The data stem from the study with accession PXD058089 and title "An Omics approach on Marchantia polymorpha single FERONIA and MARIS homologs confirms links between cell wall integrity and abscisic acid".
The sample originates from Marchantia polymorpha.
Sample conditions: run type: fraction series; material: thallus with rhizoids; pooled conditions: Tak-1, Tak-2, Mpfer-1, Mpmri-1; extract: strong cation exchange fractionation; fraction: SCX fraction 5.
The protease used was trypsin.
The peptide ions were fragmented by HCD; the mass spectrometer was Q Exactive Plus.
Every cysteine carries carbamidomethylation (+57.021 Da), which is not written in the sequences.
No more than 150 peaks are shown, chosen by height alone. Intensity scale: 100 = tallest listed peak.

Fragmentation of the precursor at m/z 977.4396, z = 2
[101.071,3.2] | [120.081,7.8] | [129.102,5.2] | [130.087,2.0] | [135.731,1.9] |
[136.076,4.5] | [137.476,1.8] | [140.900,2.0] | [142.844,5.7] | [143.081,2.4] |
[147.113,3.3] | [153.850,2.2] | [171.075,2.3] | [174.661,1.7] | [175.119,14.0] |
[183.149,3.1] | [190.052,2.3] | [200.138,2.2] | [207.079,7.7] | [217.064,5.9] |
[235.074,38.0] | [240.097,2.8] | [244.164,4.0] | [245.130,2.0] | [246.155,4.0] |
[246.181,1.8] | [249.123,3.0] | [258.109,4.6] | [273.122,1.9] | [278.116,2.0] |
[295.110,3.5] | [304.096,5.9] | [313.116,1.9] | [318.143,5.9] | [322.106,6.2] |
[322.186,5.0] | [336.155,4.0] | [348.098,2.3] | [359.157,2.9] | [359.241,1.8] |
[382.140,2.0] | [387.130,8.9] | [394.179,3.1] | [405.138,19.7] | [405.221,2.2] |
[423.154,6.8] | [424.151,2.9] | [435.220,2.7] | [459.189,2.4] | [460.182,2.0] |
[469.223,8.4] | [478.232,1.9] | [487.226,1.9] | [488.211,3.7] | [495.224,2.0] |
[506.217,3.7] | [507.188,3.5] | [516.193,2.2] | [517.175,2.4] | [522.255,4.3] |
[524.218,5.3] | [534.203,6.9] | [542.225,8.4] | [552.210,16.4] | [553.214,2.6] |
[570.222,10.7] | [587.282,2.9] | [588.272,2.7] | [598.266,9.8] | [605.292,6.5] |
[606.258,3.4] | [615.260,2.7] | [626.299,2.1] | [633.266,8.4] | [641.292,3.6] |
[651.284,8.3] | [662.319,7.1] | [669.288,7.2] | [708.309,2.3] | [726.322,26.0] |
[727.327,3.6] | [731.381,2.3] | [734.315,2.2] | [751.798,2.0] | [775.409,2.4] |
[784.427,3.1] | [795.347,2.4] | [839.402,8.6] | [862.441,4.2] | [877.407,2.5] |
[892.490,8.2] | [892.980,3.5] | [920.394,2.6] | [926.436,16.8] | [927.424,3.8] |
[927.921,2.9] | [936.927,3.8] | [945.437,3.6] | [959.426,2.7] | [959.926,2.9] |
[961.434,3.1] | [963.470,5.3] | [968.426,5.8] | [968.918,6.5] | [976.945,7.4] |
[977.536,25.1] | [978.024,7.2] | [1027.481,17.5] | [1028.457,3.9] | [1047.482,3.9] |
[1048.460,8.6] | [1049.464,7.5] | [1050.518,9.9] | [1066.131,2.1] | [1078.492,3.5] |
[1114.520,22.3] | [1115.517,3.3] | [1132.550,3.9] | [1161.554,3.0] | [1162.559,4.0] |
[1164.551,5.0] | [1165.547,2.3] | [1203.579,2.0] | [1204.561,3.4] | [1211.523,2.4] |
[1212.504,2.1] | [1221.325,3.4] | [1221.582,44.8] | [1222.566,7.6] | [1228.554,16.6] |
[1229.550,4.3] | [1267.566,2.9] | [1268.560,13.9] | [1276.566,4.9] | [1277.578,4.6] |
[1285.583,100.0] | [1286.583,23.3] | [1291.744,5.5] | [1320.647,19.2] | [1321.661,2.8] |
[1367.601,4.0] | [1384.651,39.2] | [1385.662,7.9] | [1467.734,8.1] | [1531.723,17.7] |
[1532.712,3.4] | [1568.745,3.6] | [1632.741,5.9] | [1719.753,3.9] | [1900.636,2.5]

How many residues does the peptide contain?
Length: 17 residues.

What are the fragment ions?
175.119 y1
322.186 y2
469.223 y3
598.266 y4
839.402 y6
926.436 y7
1027.481 y8
1114.520 y9
1285.583 y11
1384.651 y12
1531.723 y13
235.074 b2
322.106 b3
423.154 b4
570.222 b5
669.288 b6
726.322 b7
1228.554 b12
405.221 y3-CH4SO
775.409 y6-CH4SO
862.441 y7-CH4SO
1050.518 y9-CH4SO
1221.582 y11-CH4SO
1267.566 y11-H2O
1268.560 y11-NH3
1320.647 y12-CH4SO
171.075 b2-CH4SO
217.064 b2-H2O
258.109 b3-CH4SO
304.096 b3-H2O
359.157 b4-CH4SO
405.138 b4-H2O
552.210 b5-H2O
605.292 b6-CH4SO
651.284 b6-H2O
708.309 b7-H2O
1164.551 b12-CH4SO
1211.523 b12-NH3
207.079 a2
542.225 a5
641.292 a6
945.437 prec-CH4SO^2+
968.426 prec-H2O^2+
249.123 internal-TF
295.110 internal-M[+15.9949]F
318.143 internal-STF-H2O
336.155 internal-STF
424.151 internal-EM[+15.9949]F
435.220 internal-STFV
101.071 imm(Q)
120.081 imm(F)
553.214 b5-H2O 13C
727.327 b7 13C
1115.517 y9 13C
1165.547 b12-CH4SO 13C
1229.550 b12 13C
1286.583 y11 13C
1321.661 y12-CH4SO 13C
1385.662 y12 13C

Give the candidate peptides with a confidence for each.
M[+15.9949]SSTFVGNSTSIQEM[+15.9949]FR, 0.99

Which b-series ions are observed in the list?
b2, b3, b4, b5, b6, b7 and b12.

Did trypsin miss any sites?
None present.

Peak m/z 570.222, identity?
m/z 570.222 is due to b5, that is, the first 5 residues (MSSTF), charge 1+.